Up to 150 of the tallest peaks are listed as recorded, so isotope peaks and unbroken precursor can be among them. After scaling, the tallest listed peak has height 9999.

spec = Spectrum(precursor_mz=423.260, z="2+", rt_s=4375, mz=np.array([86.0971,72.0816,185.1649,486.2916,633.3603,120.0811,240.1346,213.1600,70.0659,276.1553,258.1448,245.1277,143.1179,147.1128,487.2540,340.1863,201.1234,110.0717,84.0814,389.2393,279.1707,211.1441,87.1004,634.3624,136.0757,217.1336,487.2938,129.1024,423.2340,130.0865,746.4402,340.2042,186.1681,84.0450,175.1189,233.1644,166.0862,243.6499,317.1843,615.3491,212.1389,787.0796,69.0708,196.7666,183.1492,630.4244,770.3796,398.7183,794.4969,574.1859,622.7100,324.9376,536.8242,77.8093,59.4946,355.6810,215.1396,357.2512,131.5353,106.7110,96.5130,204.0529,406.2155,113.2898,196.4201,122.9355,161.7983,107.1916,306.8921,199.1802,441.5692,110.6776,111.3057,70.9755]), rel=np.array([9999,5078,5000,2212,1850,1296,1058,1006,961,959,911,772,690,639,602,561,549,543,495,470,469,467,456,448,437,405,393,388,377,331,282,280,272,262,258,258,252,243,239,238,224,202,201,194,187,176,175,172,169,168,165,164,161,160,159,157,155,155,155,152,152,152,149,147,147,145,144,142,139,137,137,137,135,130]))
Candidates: {"VIFPLEK": "99%"}
Modifications: none
Intensity explained: 78%
Bonds covered: 6 of 6
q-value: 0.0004
Source protein: H/ACA ribonucleoprotein complex subunit DKC1 (dkc1, A0A8C4E0R6)
Residues: 281-287
Protein's organism: Dicentrarchus labrax
Peak identities: y1 147.1128 | y2 276.1553 | y3 389.2393 | y4 486.2916 | y4(2+) 243.6499 | y5 633.3603 | y5(2+) 317.1843 | y6 746.4402 | b2 213.1600 | y1-H2O 129.1024 | y1-NH3 130.0865 | y2-H2O 258.1448 | y5-H2O 615.3491 | a2 185.1649 | internal PL-CO 183.1492 | internal PL 211.1441 | internal FP-CO 217.1336 | internal FP 245.1277 | internal PLE 340.1863 | internal FPLE 487.2540 | imm(P) 70.0659 | imm(V) 72.0816 | imm(E-H2O) 84.0450 | imm(K-NH3) 84.0814 | imm(L/I) 86.0971 | imm(F) 120.0811 | imm(L/I) M+1 87.1004 | a2 M+1 186.1681 | y4 M+1 487.2938 | y5 M+1 634.3624

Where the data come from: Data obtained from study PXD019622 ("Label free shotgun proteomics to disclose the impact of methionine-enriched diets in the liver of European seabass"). In terms of species, the sample is from Dicentrarchus labrax. Recorded for this sample: material: liver; time: 85 days of feeding. Protease used: trypsin. The mass spectrometer was Q Exactive.